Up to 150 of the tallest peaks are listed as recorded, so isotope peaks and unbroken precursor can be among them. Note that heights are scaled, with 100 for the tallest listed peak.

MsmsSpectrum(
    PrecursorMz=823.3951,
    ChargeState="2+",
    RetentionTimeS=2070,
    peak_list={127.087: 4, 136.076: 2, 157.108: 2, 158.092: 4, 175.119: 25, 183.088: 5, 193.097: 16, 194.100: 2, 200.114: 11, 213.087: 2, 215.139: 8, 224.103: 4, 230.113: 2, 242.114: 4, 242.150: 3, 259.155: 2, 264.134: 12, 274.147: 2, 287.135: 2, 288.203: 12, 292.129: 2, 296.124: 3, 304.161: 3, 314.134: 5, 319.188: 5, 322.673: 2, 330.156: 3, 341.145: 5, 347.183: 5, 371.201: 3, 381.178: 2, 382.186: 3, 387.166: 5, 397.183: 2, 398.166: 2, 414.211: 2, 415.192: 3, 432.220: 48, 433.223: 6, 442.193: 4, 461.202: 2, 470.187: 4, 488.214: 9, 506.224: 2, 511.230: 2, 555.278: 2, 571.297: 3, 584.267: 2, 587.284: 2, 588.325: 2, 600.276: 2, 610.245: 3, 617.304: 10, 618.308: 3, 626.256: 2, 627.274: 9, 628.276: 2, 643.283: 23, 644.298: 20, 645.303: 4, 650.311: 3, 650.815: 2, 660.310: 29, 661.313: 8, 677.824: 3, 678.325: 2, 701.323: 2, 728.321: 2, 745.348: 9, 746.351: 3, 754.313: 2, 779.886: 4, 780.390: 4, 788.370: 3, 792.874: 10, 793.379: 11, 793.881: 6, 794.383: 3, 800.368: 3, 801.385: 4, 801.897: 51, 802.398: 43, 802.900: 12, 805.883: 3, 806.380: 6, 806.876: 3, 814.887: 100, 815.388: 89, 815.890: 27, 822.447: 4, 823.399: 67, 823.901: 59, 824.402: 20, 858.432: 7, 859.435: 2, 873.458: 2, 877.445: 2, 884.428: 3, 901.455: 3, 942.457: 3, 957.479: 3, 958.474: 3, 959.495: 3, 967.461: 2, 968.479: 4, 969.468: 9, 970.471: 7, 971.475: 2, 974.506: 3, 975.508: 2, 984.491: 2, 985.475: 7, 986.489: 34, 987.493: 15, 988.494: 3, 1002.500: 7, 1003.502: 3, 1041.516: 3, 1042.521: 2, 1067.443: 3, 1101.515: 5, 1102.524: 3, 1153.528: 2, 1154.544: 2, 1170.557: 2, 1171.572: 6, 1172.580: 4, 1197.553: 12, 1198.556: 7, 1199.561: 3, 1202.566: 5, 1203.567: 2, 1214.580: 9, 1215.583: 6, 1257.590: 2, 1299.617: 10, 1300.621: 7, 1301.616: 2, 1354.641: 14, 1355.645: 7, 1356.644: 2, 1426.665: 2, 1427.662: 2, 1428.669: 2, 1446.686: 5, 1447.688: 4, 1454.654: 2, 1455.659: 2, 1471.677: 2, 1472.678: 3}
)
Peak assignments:
y1+ +R 175.119
y2+ +E 304.161
y3+ +Q 432.220
y5+ +PD 644.298
y6+ +T 745.348
y7+ +L 858.432
y8+ +Q 986.489
y9+ +D 1101.515
y10+ +T 1202.566
y11+ +P 1299.617
y11++ 650.311
y12+ +F 1446.686
b1+ +(+43.01)-R 200.114
b2+ +F 347.183
b5+ +PTD 660.310
b6+ +Q 788.370
b7+ +L 901.455
b8+ +T 1002.500
b10+ +PD 1214.580
b12+ +QE 1471.677
y1-H2O+ 157.108
y1-NH3+ 158.092
y2-NH3+ 287.135
y3-H2O+ 414.211
y3-NH3+ 415.192
y5-NH3+ 627.274
y6-NH3+ 728.321
y8-H2O+ 968.479
y8-NH3+ 969.468
y12-H2O+ 1428.669
b2-NH3+ 330.156
b5-NH3+ 643.283
b7-NH3+ 884.428
b8-H2O+ 984.491
b8-NH3+ 985.475
b10-NH3+ 1197.553
b12-NH3+ 1454.654
a2+ 319.188
a7+ 873.458
a8+ 974.506
p-NH3++ 814.887
p++ 823.399
int(PD) 213.087
int(LT) 215.139
int(QL) 242.150
int(PTD-H2O) 296.124
int(PTD) 314.134
int(PDQ) 341.145
int(PTDQ) 442.193
int(FPTD) 461.202
int(PDQE) 470.187
int(PTDQL) 555.278
y3+ isotope 433.223
y5-NH3+ isotope 628.276
y5+ isotope 645.303
y11++ isotope 650.815
b5+ isotope 661.313
y6+ isotope 746.351
p-NH3++ isotope 815.388
p-NH3++ 2nd isotope 815.890
p++ isotope 823.901
p++ 2nd isotope 824.402
y7+ isotope 859.435
y8-NH3+ isotope 970.471
y8-NH3+ 2nd isotope 971.475
a8+ isotope 975.508
y8+ isotope 987.493
y8+ 2nd isotope 988.494
b8+ isotope 1003.502
y9+ isotope 1102.524
b10-NH3+ isotope 1198.556
b10-NH3+ 2nd isotope 1199.561
y10+ isotope 1203.567
b10+ isotope 1215.583
y11+ isotope 1300.621
y11+ 2nd isotope 1301.616
y12+ isotope 1447.688
b12-NH3+ isotope 1455.659
b12+ isotope 1472.678
Best hit: (+43.01)-RFPTDQLTPDQER
Estimated confidence: probable
Not ruled out: none close
Chemical formula: C69H108N22O25
Explained intensity: 69%
Backbone bonds with an ion: 11 of 12
Residues whose order the peaks leave open: P9-D10

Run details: Source organism: Homo sapiens. Conditions of this sample: clinical group: histologically normal; time: adult; material: monocytes; extract: basic reversed-phase peptide fractionation; method: basic reversed-phase fractionation, LTQ Orbitrap Elite; fraction: 19. Fragmentation mode: HCD.